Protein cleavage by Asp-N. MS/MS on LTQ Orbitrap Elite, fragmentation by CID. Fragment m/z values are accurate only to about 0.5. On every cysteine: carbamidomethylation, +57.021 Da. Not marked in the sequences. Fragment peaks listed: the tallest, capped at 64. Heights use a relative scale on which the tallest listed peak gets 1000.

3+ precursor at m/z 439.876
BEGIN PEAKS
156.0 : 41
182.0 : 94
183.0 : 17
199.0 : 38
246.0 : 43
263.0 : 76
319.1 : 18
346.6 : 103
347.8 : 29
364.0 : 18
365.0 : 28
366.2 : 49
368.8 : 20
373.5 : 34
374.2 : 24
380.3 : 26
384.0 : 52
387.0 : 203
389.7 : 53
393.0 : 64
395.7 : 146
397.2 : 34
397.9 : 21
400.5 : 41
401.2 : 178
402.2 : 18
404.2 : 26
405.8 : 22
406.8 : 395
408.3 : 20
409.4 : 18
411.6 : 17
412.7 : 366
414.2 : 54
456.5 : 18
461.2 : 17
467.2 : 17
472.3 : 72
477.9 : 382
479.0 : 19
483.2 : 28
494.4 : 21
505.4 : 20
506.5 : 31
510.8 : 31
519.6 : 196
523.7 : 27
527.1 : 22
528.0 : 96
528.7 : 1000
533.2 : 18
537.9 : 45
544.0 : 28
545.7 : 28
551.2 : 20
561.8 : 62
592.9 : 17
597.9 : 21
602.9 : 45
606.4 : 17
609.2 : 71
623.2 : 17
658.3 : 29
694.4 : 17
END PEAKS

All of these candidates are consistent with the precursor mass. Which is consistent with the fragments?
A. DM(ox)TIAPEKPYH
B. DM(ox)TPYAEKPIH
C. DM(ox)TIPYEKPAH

It's B: DM(ox)TPYAEKPIH. b and y ions matched: 7 for A, 11 for B and 5 for C.

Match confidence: 0.99
Peak annotations: y1 (156.0); b2 (263.0); y9-H2O(3+) (346.6); y3 (366.2); y10-H2O(3+) (395.7); b7(2+) (412.7); y8(2+) (477.9); y4 (494.4); y9-H2O(2+) (519.6); y9(2+) (528.7)